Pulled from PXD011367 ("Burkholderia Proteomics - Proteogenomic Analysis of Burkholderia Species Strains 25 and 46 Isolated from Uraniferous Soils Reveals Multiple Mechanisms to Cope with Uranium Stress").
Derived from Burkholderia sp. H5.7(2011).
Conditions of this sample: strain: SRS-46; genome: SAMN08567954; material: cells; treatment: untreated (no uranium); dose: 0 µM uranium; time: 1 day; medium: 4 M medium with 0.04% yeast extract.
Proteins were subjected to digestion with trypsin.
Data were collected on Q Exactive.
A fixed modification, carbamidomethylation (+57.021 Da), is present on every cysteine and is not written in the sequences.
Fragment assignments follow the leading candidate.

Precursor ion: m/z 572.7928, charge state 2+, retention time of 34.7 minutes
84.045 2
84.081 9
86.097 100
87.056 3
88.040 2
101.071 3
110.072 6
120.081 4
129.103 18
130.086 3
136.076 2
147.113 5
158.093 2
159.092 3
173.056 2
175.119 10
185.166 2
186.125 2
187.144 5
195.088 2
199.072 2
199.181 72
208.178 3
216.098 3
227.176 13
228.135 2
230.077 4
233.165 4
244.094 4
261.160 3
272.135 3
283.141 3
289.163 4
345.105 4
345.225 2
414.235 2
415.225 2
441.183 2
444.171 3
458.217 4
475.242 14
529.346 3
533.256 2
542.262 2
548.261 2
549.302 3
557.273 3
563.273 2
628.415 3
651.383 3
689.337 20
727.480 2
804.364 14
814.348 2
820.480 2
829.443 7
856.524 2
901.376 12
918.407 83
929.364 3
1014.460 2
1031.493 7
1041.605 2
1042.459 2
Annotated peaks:
175.12,y1 +R
289.16,y2 +N
475.24,y3 +W
689.34,y5 +DV
804.36,y6 +D
918.41,y7 +N
1031.49,y8 +I
227.18,b2 +LI
158.09,y1-17
272.14,y2-17
458.22,y3-17
901.38,y7-17
1014.46,y8-17
199.18,a2
228.14,int(IN)
230.08,int(ND)
345.11,int(NDD)
444.17,int(NDDV)
86.10,L/I immonium
87.06,N immonium
88.04,D immonium
159.09,W immonium
Putative IDs:
1. LINDDVWNR (99%)
Mods: none | Molecular formula: C50H77N15O16 | Monoisotopic mass: 1143.5673 Da | Precursor error: +3.3 ppm | Matched intensity: 73%